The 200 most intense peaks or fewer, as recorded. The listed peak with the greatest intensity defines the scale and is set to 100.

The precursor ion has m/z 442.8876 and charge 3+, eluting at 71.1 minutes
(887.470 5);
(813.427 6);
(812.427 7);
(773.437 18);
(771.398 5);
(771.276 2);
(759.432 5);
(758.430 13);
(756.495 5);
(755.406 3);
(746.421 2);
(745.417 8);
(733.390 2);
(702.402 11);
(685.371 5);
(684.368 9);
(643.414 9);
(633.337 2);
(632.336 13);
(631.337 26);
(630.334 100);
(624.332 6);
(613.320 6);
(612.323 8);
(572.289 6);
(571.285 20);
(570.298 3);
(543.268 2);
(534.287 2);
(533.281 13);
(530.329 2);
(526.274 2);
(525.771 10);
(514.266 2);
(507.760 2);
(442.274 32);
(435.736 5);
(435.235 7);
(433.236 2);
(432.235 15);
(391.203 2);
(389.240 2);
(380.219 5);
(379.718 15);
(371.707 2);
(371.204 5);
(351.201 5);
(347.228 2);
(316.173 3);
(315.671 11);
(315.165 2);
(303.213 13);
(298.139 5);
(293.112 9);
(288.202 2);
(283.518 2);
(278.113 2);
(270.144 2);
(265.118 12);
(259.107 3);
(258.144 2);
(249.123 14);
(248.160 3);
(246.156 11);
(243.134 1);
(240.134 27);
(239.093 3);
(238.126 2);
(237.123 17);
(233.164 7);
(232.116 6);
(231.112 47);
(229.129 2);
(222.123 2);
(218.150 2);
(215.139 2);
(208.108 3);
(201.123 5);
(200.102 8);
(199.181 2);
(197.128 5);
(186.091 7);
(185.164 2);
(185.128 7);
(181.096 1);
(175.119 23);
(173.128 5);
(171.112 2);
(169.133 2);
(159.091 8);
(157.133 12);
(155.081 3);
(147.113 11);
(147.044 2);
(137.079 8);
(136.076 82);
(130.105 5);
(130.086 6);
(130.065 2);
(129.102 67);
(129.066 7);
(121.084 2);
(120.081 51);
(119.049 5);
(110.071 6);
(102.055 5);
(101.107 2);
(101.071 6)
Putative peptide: EFYEKPTWAR
Match confidence: confident
Formula: C63H87N15O17
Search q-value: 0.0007
Precursor neutral mass: 1325.641 Da
Stretches of unproven order: E1-F2
Assigned peaks: {"175.12": "y1", "246.16": "y2", "432.24": "y3", "533.28": "y4", "630.33": "y5", "315.67": "y5^2+", "758.43": "y6", "379.72": "y6^2+", "887.47": "y7", "525.77": "y8^2+", "229.13": "y2-17", "208.11": "y3-17^2+", "612.32": "y5-18", "371.20": "y6-17^2+", "435.24": "y7-18^2+", "259.11": "b2-18", "102.06": "a1", "249.12": "a2", "240.13": "EK-18 internal", "258.14": "EK internal", "265.12": "YE-28 internal", "293.11": "YE internal", "101.11": "Imm-K", "120.08": "Imm-F", "136.08": "Imm-Y", "159.09": "Imm-W", "121.08": "Imm-F iso1", "137.08": "Imm-Y iso1", "316.17": "y5^2+ iso1", "371.71": "y6-17^2+ iso1", "380.22": "y6^2+ iso1", "433.24": "y3 iso1", "435.74": "y7-18^2+ iso1", "526.27": "y8^2+ iso1", "534.29": "y4 iso1", "631.34": "y5 iso1", "632.34": "y5 iso2", "633.34": "y5 iso3", "759.43": "y6 iso1"}

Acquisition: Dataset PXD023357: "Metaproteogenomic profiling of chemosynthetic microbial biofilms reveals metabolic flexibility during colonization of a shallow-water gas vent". Sample conditions: organism: microbial mat metagenome (Epsilon- and Gammaproteobacteria); material: filamentous microbial biofilm; setting: shallow-water marine gas vent, about 3 m depth; extract: total protein, Laemmli buffer and urea, in-gel trypsin digest; method: label-free nanoLC-MS/MS, C18, Q Exactive HF, data-dependent acquisition. enzyme=trypsin.